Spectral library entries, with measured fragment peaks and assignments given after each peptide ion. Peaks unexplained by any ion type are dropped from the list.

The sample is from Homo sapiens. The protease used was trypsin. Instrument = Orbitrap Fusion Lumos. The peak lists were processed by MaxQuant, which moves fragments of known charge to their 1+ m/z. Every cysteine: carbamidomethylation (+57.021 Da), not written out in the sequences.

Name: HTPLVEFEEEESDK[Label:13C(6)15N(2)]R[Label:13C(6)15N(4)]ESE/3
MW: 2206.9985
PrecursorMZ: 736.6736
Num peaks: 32
110.071 8 H immonium
120.081 2 F immonium
183.149 1 PL-CO internal
211.119 3 a2
211.144 2 PL internal
239.114 23 b2
310.213 1 PLV internal
333.680 2 y5++
434.711 2 y7++
439.256 1 PLVE internal
499.231 1 y8++
563.754 1 y9++
659.352 1 b6-H2O
666.354 4 y5
677.363 1 b6
781.383 1 y6
806.422 1 b7-H2O
830.850 2 y13++
953.476 1 b8
997.456 3 y8
1026.970 1 y17-H2O++
1126.498 3 y9
1255.536 6 y10
1384.587 3 y11
1531.646 3 y12
1660.693 3 y13
1759.762 8 y14
1872.848 3 y15
1951.888 7 y16-H2O
1969.900 100 y16
2060.966 2 b17
2070.949 10 y17
Probability: 99%